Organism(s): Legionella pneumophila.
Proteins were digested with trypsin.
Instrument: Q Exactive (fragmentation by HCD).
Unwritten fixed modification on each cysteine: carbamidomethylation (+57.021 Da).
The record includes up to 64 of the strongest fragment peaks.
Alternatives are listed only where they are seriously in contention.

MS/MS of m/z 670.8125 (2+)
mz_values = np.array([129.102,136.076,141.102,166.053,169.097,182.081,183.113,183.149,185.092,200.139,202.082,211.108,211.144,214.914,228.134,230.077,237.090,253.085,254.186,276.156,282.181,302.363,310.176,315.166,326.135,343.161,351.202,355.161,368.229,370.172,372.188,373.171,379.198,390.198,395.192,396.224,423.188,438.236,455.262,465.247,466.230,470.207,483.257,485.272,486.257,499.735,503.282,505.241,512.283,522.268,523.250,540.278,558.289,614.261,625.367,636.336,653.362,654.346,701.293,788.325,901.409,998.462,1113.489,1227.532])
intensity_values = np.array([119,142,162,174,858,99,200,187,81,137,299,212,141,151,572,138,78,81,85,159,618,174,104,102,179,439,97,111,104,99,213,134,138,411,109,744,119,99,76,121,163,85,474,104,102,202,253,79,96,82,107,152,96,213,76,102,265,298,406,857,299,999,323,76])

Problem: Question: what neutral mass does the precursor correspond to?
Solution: 1339.610 Da [(m/z − 1.00728) × 2].

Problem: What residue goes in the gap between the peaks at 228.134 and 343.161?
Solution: For a gap of 115.027, the match is aspartate (D), with residue mass 115.027.

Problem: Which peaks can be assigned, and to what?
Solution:
129.10 y1-H2O
136.08 imm Y
200.14 a2
211.11 b2-NH3
228.13 b2
310.18 y2
315.17 a3
326.14 b3-NH3
343.16 b3
423.19 b4-NH3
470.21 y3
499.74 y9^2
614.26 y5
701.29 y6
788.33 y7
901.41 y8
998.46 y9
1113.49 y10
1227.53 y11

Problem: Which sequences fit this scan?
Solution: LNDPLSSGSCYK
Estimated probability: 0.99

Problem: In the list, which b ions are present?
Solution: b2 and b3.

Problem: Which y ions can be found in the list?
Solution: y2, y3, y5, y6, y7, y8, y9, y10 and y11.

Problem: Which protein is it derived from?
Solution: Protoporphyrinogen oxidase (I8Y58_002106, A0AAN5R5N5), residues 372 to 383; the same sequence is also encoded elsewhere (other genes: 5).

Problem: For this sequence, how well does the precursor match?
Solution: Calculated m/z: 670.8112; error: +2.0 ppm.